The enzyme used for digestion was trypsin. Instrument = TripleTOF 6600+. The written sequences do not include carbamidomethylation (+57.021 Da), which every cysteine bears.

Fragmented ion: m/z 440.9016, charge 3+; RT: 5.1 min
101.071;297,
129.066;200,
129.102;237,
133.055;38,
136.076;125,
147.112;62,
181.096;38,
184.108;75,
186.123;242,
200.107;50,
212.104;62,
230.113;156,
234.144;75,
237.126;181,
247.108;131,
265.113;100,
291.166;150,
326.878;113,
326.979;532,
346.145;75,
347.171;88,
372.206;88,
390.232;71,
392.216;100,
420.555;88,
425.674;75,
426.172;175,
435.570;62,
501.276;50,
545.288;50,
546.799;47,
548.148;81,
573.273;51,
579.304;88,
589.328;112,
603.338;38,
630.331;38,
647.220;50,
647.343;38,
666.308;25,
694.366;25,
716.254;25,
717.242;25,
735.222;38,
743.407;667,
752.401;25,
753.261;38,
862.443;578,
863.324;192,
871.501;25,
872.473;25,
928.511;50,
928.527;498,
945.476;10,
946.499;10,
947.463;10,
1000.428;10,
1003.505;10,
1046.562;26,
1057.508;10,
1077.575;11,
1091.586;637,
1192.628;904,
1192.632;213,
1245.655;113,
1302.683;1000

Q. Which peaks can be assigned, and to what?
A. y1 = 147.112; y7 = 743.407; y7^2 = 372.206; y8 = 871.501; y9 = 928.527; y10 = 1091.586; y11 = 1192.632; b2 = 129.066; b3 = 230.113; y1-H2O = 129.102; y12-H2O = 1245.655; b3-H2O = 212.104; b11-H2O = 1057.508; a2 = 101.071; imm. Y = 136.076

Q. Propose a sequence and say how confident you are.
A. GATYGKPTNQGVK (high, 99%)

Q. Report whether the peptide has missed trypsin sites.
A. No.

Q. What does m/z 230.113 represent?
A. The peak at m/z 230.113 is the ion b3, which here means the first 3 residues (GAT), charge 1+.